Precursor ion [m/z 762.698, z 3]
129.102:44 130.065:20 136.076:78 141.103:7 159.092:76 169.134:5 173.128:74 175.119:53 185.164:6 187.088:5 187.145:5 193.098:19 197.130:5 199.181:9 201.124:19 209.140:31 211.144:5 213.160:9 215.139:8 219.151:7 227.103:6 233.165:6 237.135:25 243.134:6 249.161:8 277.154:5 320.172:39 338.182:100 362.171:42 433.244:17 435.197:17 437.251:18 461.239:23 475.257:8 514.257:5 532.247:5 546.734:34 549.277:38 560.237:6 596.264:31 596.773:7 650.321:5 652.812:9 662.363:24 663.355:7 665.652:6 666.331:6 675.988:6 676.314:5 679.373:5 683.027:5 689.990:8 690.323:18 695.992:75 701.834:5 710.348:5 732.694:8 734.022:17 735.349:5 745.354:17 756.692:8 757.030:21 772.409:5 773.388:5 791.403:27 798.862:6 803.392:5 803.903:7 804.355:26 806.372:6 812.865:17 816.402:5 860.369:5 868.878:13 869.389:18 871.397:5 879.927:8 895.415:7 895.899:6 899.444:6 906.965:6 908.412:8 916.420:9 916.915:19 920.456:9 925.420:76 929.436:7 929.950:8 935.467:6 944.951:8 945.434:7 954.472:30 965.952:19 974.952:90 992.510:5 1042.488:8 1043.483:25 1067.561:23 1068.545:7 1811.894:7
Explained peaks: none
Hits: unidentified

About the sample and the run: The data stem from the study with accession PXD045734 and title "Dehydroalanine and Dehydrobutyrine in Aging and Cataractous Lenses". The sample material stems from Homo sapiens. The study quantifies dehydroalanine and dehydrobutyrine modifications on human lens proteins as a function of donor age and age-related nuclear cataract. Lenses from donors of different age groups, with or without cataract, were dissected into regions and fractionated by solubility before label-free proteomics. Proteolytic enzyme: trypsin. Instrument: Q Exactive, HCD.